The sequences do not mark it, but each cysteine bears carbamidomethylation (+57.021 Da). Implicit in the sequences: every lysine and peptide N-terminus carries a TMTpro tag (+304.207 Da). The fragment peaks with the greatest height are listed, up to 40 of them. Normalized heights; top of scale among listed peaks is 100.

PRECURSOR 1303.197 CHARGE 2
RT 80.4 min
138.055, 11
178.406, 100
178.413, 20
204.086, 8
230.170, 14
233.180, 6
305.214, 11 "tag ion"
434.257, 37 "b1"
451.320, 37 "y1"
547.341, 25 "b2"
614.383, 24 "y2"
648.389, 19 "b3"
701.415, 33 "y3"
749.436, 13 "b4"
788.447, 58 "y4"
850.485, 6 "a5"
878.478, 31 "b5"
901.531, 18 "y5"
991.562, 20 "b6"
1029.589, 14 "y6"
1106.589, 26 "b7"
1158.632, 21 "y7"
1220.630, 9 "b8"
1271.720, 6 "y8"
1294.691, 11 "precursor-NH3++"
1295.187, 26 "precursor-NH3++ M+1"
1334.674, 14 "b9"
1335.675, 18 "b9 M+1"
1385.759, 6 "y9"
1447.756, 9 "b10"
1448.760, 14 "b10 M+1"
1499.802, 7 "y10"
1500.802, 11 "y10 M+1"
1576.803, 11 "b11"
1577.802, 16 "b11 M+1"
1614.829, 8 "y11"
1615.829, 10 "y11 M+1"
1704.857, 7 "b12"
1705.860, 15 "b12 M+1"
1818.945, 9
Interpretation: ELTTEIDNNIEQISSYK
Probability: 99%
Monoisotopic mass: 2604.3780 Da
Matched intensity: 78%
Bond coverage: 16 of 16
Source protein: Keratin, type I cytoskeletal 10 (KRT10, P13645)
Organism: Homo sapiens
Order taken from the database: none

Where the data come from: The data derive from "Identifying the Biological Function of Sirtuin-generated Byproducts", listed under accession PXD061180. The specimen is from Homo sapiens. Sample conditions: strain: HCT116; material: cell lysate; extract: soluble fraction after 48-58 °C heat gradient; multiplexed treatments: water control, O-acetyl-ADP-ribose, ADP-ribose, nicotinamide, NAD, AMP (1 mM each). Protein digestion was performed with trypsin. MS/MS on Orbitrap Fusion Lumos, fragmentation by HCD.